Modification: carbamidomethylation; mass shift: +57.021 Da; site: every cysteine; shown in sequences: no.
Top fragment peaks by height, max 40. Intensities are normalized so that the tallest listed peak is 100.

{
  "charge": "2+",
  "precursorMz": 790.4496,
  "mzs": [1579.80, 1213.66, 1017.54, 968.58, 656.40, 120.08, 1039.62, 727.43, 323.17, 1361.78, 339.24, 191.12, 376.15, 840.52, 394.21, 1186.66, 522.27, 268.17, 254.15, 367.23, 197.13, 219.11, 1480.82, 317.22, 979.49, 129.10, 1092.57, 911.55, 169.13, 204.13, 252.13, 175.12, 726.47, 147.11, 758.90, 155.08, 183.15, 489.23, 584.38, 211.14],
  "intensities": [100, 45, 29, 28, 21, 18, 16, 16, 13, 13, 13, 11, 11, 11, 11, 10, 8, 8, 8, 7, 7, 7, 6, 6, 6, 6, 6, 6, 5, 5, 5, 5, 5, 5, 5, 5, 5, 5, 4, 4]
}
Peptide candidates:
1. VPGLPVPIENM(+31.99)ILR - 35%
2. something else - 65%
Measured neutral mass: 1578.885 Da
Marked peaks: 1213.66 [y10]; 1017.54 [y8]; 339.24 [a4]; 268.17 [internal-PGL]; 254.15 [b3]; 367.23 [b4]; 197.13 [b2]; 1480.82 [y13]; 169.13 [a2]; 175.12 [y1]

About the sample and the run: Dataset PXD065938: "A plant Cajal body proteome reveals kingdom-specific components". The analysed material came from Nicotiana benthamiana. Recorded for this sample: material: leaf nuclear fractions and isolated Cajal bodies; extract: fluorescence-activated sorted nuclei and particles, crosslink reversed; method: label-free, Orbitrap Exploris 480, top20 HCD; pooled peak list. Enzymatic digestion was performed using trypsin. Multiply charged fragments may be listed at their singly charged m/z, since the data were charge-deconvoluted.